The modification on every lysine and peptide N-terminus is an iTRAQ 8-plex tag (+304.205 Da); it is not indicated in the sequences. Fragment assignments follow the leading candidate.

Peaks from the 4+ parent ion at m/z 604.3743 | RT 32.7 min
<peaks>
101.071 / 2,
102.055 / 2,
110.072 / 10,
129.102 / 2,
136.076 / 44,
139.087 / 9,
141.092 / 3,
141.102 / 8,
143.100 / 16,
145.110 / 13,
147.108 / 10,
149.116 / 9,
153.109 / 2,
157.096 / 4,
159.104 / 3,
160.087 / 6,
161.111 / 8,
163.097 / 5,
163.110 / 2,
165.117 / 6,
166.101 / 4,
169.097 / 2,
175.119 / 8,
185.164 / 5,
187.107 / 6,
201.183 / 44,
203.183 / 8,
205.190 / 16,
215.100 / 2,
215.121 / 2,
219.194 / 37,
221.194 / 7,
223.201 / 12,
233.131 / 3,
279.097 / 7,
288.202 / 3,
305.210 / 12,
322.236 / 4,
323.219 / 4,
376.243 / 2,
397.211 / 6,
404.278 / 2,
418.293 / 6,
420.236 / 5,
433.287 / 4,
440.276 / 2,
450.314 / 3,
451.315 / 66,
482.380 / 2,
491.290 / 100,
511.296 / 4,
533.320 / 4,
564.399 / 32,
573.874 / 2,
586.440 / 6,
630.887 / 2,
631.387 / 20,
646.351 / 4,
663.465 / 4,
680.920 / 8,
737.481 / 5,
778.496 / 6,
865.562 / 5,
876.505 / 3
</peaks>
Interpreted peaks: 451.315 -> y(1), 564.399 -> y(2), 663.465 -> y(3), 778.496 -> y(4), 865.562 -> b(2), 433.287 -> b(2) 2+, 573.874 -> b(5) 2+, 631.387 -> b(6) 2+, 680.920 -> b(7) 2+, 876.505 -> b(10) 2+, 101.071 -> imm Q, 136.076 -> imm Y, 305.210 -> whole tag
Possible identities:
* KQPALDVLYDVIK, secure
Monoisotopic mass: 2413.4713 Da; Mass error: -1.3 ppm; Cleavages seen: 8 of 12; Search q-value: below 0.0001; Protein: Eukaryotic translation initiation factor 3 subunit A (EIF3A, A0A3Q1F727); Location: 24-36; Protein's organism: Acanthochromis polyacanthus; Stretches of unproven order: K1-Q2, P3-L5, L8-Y9

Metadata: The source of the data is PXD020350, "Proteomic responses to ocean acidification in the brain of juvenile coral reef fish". The sample was prepared from Acanthochromis polyacanthus. Experimental condition: material: whole brain; time: juvenile, 5 weeks old; extract: protein, tryptic peptides, SCX fractionated; mixed channels: control and elevated CO2 (short-term, long-term, inter-generational) for sensitive and tolerant parental phenotypes. The proteins had been digested by trypsin. The mass spectrometer was Q Exactive HF.